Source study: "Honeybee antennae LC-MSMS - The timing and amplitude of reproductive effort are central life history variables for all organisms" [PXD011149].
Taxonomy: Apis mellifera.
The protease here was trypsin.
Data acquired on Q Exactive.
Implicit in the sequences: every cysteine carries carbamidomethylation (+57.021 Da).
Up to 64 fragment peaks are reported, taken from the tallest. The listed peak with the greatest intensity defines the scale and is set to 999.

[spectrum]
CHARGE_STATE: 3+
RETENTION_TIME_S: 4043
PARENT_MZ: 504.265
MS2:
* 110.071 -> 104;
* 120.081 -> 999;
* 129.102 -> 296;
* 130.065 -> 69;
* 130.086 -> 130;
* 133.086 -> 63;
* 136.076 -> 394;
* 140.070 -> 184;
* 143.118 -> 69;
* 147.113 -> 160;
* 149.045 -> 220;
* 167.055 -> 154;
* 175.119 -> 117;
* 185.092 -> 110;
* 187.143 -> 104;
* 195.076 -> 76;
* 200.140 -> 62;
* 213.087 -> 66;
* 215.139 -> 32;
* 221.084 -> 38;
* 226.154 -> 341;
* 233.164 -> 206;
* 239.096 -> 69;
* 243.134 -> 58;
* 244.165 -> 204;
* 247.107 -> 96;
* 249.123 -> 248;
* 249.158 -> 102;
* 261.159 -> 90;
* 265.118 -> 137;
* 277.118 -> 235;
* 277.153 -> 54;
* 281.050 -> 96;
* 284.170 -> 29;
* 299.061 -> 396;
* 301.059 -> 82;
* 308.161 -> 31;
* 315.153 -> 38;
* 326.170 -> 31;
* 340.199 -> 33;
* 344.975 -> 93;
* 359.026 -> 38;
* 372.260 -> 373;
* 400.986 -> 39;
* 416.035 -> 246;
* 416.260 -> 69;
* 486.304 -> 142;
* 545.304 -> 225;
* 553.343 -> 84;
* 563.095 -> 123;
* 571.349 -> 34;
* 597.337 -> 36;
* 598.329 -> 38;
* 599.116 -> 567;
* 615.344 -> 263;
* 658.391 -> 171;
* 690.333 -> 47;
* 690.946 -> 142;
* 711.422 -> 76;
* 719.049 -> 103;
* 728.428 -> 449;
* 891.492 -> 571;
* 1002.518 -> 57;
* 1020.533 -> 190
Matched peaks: y1 at 147.113; y3 at 372.260; y4 at 486.304; y5 at 615.344; y6 at 728.428; y7 at 891.492; y8 at 1020.533; y1-H2O at 129.102; y1-NH3 at 130.086; y5-H2O at 597.337; y8-H2O at 1002.518; b2-H2O at 213.087; b3-H2O at 326.170; NPK internal at 340.199; F immonium at 120.081; Y immonium at 136.076
Candidates, best first: {"ETLFEYLENPKK": 0.99}
PTMs: none; Formula: C70H107N15O22; Monoisotopic mass: 1509.7715 Da; Share of listed intensity explained: 41%; Bond coverage: 7 of 11; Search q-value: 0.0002; Species: Apis mellifera; Stretches of unproven order: E1-F4, P10-K11